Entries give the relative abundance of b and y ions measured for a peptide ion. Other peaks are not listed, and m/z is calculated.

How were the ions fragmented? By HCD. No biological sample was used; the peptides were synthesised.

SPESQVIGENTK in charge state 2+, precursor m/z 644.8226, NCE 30
> [147.113,8] [y1]
> [185.092,52] [b2]
> [248.160,11] [y2]
> [314.135,48] [b3]
> [362.203,22] [y3]
> [401.167,16] [b4]
> [491.246,10] [y4]
> [529.225,25] [b5]
> [548.267,100] [y5]
> [601.307,66] [y11 2+]
> [628.294,33] [b6]
> [661.352,99] [y6]
> [741.378,11] [b7]
> [760.420,64] [y7]
> [798.399,2] [b8]
> [888.479,27] [y8]
> [927.442,3] [b9]
> [975.511,81] [y9]
> [1041.485,2] [b10]
> [1104.553,38] [y10]
> [1201.606,2] [y11]

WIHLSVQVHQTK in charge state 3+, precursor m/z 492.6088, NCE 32
> [147.113,33] [y1]
> [248.160,14] [y2]
> [257.143,24] [y4 2+]
> [306.677,13] [y5 2+]
> [370.706,5] [y6 2+]
> [376.219,30] [y3]
> [420.240,5] [y7 2+]
> [437.230,48] [b3]
> [463.756,18] [y8 2+]
> [513.278,95] [y4]
> [520.298,24] [y9 2+]
> [550.314,8] [b4]
> [588.828,100] [y10 2+]
> [612.346,58] [y5]
> [637.346,15] [b5]
> [645.370,6] [y11 2+]
> [736.414,16] [b6]
> [740.405,39] [y6]
> [839.473,5] [y7]
> [864.473,8] [b7]
> [926.505,71] [y8]
> [1039.589,29] [y9]

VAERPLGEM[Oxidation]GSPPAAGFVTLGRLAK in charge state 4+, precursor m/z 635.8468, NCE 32
> [147.113,4] [y1]
> [171.113,9] [b2]
> [218.150,1] [y2]
> [300.155,1] [b3]
> [379.748,2] [y7 2+]
> [426.732,4] [b8 2+]
> [429.282,2] [y8 2+]
> [434.263,2] [y13 3+]
> [456.257,6] [b4]
> [466.614,15] [y14 3+]
> [500.250,5] [b9 2+]
> [528.761,4] [b10 2+]
> [544.357,8] [y5]
> [566.846,4] [y11 2+]
> [572.277,5] [b11 2+]
> [602.364,3] [y12 2+]
> [650.890,21] [y13 2+]
> [657.441,5] [y6]
> [666.393,5] [b6]
> [699.417,100] [y14 2+]
> [723.415,6] [b7]
> [742.933,3] [y15 2+]
> [747.744,1] [y22 3+]
> [758.488,13] [y7]
> [768.877,1] [b16 2+]
> [771.444,9] [y16 2+]
> [790.758,7] [y23 3+]
> [814.437,7] [y24 3+]
> [844.961,1] [y17 2+]
> [852.457,15] [b8]
> [857.557,6] [y8]
> [999.493,2] [b9]
> [1004.625,2] [y9]
> [1056.514,2] [b10]
> [1061.647,5] [y10]
> [1132.684,3] [y11]
> [1143.546,6] [b11]
> [1203.721,2] [y12]
> [1300.774,4] [y13]

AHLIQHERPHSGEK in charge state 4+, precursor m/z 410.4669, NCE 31
> [147.113,24] [y1]
> [209.103,100] [b2]
> [276.155,4] [y2]
> [322.187,39] [b3]
> [327.664,3] [y6 2+]
> [333.177,9] [y3]
> [359.513,9] [y9 3+]
> [402.199,8] [y10 3+]
> [405.714,9] [y7 2+]
> [407.220,6] [b10 3+]
> [420.209,25] [y4]
> [435.271,10] [b4]
> [439.893,3] [y11 3+]
> [455.237,2] [b12 3+]
> [470.236,24] [y8 2+]
> [477.588,7] [y12 3+]
> [493.270,3] [b8 2+]
> [498.252,3] [b13 3+]
> [523.274,9] [y13 3+]
> [538.765,43] [y9 2+]
> [557.268,3] [y5]
> [563.330,5] [b5]
> [602.794,18] [y10 2+]
> [654.321,11] [y6]
> [659.337,14] [y11 2+]
> [810.422,8] [y7]
> [939.464,7] [y8]
> [1076.523,4] [y9]

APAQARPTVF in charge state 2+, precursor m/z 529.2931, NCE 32
> [166.086,30] [y1]
> [169.097,40] [b2]
> [240.134,10] [b3]
> [265.155,8] [y2]
> [368.193,8] [b4]
> [397.219,8] [b8 2+]
> [439.230,4] [b5]
> [446.754,8] [b9 2+]
> [463.255,8] [y4]
> [493.775,72] [y9 2+]
> [595.331,5] [b6]
> [619.356,7] [y5]
> [690.393,39] [y6]
> [793.432,8] [b8]
> [818.452,56] [y7]
> [889.489,100] [y8]
> [892.500,8] [b9]
> [986.542,12] [y9]

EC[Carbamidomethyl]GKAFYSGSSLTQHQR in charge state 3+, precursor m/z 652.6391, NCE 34
> [175.119,29] [y1]
> [220.622,10] [y3 2+]
> [290.081,13] [b2]
> [303.178,24] [y2]
> [335.175,18] [y5 2+]
> [391.717,8] [y6 2+]
> [435.233,6] [y7 2+]
> [440.236,39] [y3]
> [478.749,8] [y8 2+]
> [507.260,13] [y9 2+]
> [550.776,12] [y10 2+]
> [568.295,40] [y4]
> [632.307,15] [y11 2+]
> [669.343,100] [y5]
> [693.302,6] [b6]
> [705.842,9] [y12 2+]
> [741.360,11] [y13 2+]
> [782.427,25] [y6]
> [833.918,13] [y15 2+]
> [856.366,4] [b7]
> [869.459,28] [y7]
> [913.934,5] [y16 2+]
> [956.491,19] [y8]
> [1013.512,25] [y9]
> [1100.544,33] [y10]
> [1263.608,9] [y11]
> [1410.676,4] [y12]